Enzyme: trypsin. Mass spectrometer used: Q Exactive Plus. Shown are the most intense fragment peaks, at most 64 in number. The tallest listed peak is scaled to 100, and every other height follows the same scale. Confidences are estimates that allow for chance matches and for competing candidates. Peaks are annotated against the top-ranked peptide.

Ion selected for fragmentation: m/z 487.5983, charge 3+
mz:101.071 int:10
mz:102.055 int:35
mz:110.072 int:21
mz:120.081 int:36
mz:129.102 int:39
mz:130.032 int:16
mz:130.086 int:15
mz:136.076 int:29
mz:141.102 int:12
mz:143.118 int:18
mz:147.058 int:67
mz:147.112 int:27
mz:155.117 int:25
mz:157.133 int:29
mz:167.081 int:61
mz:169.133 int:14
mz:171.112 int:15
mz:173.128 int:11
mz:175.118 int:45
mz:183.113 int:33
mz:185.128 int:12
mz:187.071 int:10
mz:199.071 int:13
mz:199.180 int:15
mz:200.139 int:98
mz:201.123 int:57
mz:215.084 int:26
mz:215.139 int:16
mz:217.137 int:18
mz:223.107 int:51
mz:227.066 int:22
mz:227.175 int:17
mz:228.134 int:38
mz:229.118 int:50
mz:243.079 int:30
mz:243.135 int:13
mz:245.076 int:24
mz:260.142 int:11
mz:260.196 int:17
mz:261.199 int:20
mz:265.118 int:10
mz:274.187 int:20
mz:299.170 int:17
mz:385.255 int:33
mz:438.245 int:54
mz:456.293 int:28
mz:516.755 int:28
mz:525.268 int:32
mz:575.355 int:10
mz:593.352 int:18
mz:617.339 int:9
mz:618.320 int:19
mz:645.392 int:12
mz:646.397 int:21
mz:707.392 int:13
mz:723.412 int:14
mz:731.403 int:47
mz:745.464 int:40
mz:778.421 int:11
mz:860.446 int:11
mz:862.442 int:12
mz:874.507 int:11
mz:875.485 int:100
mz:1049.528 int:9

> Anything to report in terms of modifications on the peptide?
Yes, the peptide bears propionamide on C5.

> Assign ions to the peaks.
y1+ +R 175.118
y3+ +PL 385.255
y4+ +A 456.293
y5+ +H 593.352
y6+ +N 707.392
y7+ +A 778.421
y8+ +P 875.485
y8++ 438.245
y9+ +C(+71.04) 1049.528
y9++ 525.268
b2+ +NL 228.134
b3+ +A 299.170
y9-NH3++ 516.755
a2+ 200.139
Imm-H 110.072

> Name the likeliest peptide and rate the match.
NLALC(+71.04)PANHAPLR
ID confidence: 90%

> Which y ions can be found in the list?
y1, y3, y4, y5, y6, y7, y8 and y9.